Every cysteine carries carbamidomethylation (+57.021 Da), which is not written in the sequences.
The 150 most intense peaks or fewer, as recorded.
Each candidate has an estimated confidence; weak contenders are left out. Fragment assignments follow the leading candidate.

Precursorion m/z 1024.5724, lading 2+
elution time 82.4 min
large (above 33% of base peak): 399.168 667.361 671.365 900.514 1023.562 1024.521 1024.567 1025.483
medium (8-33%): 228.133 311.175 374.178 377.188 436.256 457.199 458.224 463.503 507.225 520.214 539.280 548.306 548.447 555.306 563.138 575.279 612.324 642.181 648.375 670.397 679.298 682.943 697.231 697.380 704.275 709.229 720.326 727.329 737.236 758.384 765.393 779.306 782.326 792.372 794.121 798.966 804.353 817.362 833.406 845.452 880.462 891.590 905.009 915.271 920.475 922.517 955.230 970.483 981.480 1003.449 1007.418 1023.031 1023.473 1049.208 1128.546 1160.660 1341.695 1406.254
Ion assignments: y5 at 548.306, y9 at 900.514, y11 at 1160.660, b5 at 458.224, b6-H2O at 539.280
Peptide candidates:
1) IGTADVLAFFLPGVVSQVSK | 0.60

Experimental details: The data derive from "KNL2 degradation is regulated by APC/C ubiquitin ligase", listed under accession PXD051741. Taxon: Arabidopsis thaliana. The proteins were cleaved with trypsin. Mass spectrometer used: maXis.